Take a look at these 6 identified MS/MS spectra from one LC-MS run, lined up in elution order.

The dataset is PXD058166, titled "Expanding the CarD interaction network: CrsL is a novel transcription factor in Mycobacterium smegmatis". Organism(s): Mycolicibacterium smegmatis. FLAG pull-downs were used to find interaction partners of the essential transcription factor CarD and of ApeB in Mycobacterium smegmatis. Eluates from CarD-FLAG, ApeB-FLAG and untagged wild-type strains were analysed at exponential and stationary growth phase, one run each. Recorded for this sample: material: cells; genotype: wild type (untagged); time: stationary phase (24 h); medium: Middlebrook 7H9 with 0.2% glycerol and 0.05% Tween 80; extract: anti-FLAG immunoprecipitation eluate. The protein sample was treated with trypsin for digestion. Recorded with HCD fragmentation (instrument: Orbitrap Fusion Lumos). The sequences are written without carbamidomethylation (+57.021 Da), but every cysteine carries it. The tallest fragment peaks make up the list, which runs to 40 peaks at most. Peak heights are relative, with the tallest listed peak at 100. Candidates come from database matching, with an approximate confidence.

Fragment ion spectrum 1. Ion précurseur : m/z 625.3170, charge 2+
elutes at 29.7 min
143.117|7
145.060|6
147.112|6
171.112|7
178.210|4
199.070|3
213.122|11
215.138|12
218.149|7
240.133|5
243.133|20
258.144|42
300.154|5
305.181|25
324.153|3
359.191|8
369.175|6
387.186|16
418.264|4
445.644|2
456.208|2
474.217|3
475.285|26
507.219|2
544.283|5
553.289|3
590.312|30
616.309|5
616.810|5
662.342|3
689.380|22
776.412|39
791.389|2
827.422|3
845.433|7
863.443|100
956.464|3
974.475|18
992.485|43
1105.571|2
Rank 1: SGLESSVDGLSAK (confidence 0.99)
Modified residues: none | Theoretical neutral mass: 1248.6198 Da | Share of listed intensity explained: 93% | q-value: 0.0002 | Measured neutral mass: 1248.619 Da
Peaks accounted for:
143.117|7 int(GL-CO)
145.060|6 b2
147.112|6 y1
171.112|7 int(GL)
178.210|4 ?
199.070|3 ?
213.122|11 ?
215.138|12 int(LE-CO)
218.149|7 y2
240.133|5 b3-H2O
243.133|20 int(LE)
258.144|42 b3
300.154|5 int(GLE)
305.181|25 y3
324.153|3 ?
359.191|8 a4
369.175|6 b4-H2O
387.186|16 b4
418.264|4 y4
445.644|2 ?
456.208|2 b5-H2O
474.217|3 b5
475.285|26 y5
507.219|2 ?
544.283|5 y11-H2O++
553.289|3 y11++
590.312|30 y6
616.309|5 p-H2O++
616.810|5 p-H2O++ isotope
662.342|3 ?
689.380|22 y7
776.412|39 y8
791.389|2 ?
827.422|3 ?
845.433|7 y9-H2O
863.443|100 y9
956.464|3 ?
974.475|18 y10-H2O
992.485|43 y10
1105.571|2 y11

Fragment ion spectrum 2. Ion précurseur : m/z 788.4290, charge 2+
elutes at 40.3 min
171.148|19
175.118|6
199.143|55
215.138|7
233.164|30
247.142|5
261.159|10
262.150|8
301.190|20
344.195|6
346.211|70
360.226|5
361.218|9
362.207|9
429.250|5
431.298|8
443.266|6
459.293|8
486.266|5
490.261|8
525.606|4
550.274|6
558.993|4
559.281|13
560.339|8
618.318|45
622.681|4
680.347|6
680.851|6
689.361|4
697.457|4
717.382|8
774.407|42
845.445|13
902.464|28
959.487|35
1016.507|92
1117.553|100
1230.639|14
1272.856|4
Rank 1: VVFITGGGAGVGAEVSR (confidence 0.99)
Modified residues: none | Theoretical neutral mass: 1574.8417 Da | Share of listed intensity explained: 92% | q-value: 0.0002 | Measured neutral mass: 1574.843 Da
Peaks accounted for:
171.148|19 a2
175.118|6 y1
199.143|55 b2
215.138|7 int(IT)
233.164|30 int(FI-CO)
247.142|5 int(VF)
261.159|10 int(FI)
262.150|8 y2
301.190|20 ?
344.195|6 y3-NH3
346.211|70 b3
360.226|5 int(VFI)
361.218|9 y3
362.207|9 int(FIT)
429.250|5 ?
431.298|8 a4
443.266|6 ?
459.293|8 b4
486.266|5 ?
490.261|8 y4
525.606|4 ?
550.274|6 y13-H2O++
558.993|4 ?
559.281|13 y13++
560.339|8 b5
618.318|45 y6
622.681|4 ?
680.347|6 y15-H2O++
680.851|6 y15-H2O++ isotope
689.361|4 y15++
697.457|4 ?
717.382|8 y7
774.407|42 y8
845.445|13 y9
902.464|28 y10
959.487|35 y11
1016.507|92 y12
1117.553|100 y13
1230.639|14 y14
1272.856|4 ?

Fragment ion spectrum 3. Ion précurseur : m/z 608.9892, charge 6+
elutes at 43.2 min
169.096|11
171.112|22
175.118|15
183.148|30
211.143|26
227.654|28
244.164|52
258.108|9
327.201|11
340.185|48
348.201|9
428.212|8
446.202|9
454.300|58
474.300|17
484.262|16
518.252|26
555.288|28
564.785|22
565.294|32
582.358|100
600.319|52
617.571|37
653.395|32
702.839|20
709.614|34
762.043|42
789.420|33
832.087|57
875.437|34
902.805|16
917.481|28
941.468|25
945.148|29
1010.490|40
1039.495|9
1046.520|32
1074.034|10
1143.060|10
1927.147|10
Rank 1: LPHGAYVELHQPLGPVDEHGHPIPLEYAGAPLPK (confidence 0.90)
Modified residues: none | Theoretical neutral mass: 3647.8889 Da | Share of listed intensity explained: 50% | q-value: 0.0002 | Measured neutral mass: 3647.892 Da
Peaks accounted for:
169.096|11 int(AP)
171.112|22 int(LG)
175.118|15 ?
183.148|30 a2
211.143|26 b2
227.654|28 y4++
244.164|52 y2
258.108|9 ?
327.201|11 y7++
340.185|48 int(PLE)
348.201|9 b3
428.212|8 ?
446.202|9 ?
454.300|58 y4
474.300|17 ?
484.262|16 ?
518.252|26 ?
555.288|28 ?
564.785|22 ?
565.294|32 ?
582.358|100 y6
600.319|52 ?
617.571|37 ?
653.395|32 y7
702.839|20 ?
709.614|34 ?
762.043|42 b21+++
789.420|33 ?
832.087|57 b23+++
875.437|34 ?
902.805|16 ?
917.481|28 ?
941.468|25 ?
945.148|29 b26+++
1010.490|40 ?
1039.495|9 ?
1046.520|32 ?
1074.034|10 b20++
1143.060|10 ?
1927.147|10 ?

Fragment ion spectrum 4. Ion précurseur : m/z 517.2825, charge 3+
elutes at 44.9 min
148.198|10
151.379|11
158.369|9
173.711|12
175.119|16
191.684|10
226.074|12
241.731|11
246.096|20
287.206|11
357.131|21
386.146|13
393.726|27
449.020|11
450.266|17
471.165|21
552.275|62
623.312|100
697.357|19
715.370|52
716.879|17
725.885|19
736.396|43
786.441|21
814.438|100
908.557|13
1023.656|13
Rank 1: VSGRLDSVIATFER (confidence 0.90)
Modified residues: none | Theoretical neutral mass: 1548.8260 Da | Share of listed intensity explained: 65% | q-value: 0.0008 | Measured neutral mass: 1548.826 Da
Peaks accounted for:
148.198|10 ?
151.379|11 ?
158.369|9 ?
173.711|12 ?
175.119|16 y1
191.684|10 ?
226.074|12 ?
241.731|11 ?
246.096|20 ?
287.206|11 ?
357.131|21 ?
386.146|13 ?
393.726|27 ?
449.020|11 ?
450.266|17 ?
471.165|21 ?
552.275|62 y4
623.312|100 y5
697.357|19 b7-H2O
715.370|52 b7
716.879|17 y13-H2O++
725.885|19 y13++
736.396|43 y6
786.441|21 a8
814.438|100 b8
908.557|13 ?
1023.656|13 ?

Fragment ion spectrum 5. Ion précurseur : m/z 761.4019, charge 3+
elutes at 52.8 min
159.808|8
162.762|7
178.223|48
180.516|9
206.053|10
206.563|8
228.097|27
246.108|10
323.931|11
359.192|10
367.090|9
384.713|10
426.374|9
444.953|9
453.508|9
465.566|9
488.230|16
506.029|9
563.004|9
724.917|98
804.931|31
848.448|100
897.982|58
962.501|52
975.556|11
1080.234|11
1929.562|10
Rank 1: SSALEVSCPGPEAALALVGAARR (confidence 0.90)
Modified residues: only the fixed ones | Theoretical neutral mass: 2281.1849 Da | Share of listed intensity explained: 66% | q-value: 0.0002 | Measured neutral mass: 2281.184 Da
Peaks accounted for:
159.808|8 ?
162.762|7 ?
178.223|48 ?
180.516|9 ?
206.053|10 ?
206.563|8 ?
228.097|27 b3-H2O
246.108|10 b3
323.931|11 ?
359.192|10 b4
367.090|9 ?
384.713|10 ?
426.374|9 ?
444.953|9 ?
453.508|9 ?
465.566|9 ?
488.230|16 b5
506.029|9 ?
563.004|9 ?
724.917|98 y15++
804.931|31 y16++
848.448|100 y17++
897.982|58 y18++
962.501|52 y19++
975.556|11 ?
1080.234|11 ?
1929.562|10 ?

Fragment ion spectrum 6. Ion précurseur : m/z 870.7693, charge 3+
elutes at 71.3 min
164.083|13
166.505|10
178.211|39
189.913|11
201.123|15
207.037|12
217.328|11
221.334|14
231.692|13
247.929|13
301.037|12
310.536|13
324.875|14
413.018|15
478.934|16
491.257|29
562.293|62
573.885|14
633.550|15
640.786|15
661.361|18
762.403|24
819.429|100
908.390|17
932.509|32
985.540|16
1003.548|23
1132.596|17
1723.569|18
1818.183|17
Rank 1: VETYTDQAVELTQEALGTVASQTR (confidence 0.90)
Modified residues: none | Theoretical neutral mass: 2609.2821 Da | Share of listed intensity explained: 55% | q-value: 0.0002 | Measured neutral mass: 2609.286 Da
Peaks accounted for:
164.083|13 ?
166.505|10 ?
178.211|39 ?
189.913|11 ?
201.123|15 a2
207.037|12 ?
217.328|11 ?
221.334|14 ?
231.692|13 ?
247.929|13 ?
301.037|12 ?
310.536|13 ?
324.875|14 ?
413.018|15 ?
478.934|16 ?
491.257|29 y4
562.293|62 y5
573.885|14 ?
633.550|15 ?
640.786|15 ?
661.361|18 y6
762.403|24 y7
819.429|100 y8
908.390|17 b8
932.509|32 y9
985.540|16 y10-H2O
1003.548|23 y10
1132.596|17 y11
1723.569|18 ?
1818.183|17 ?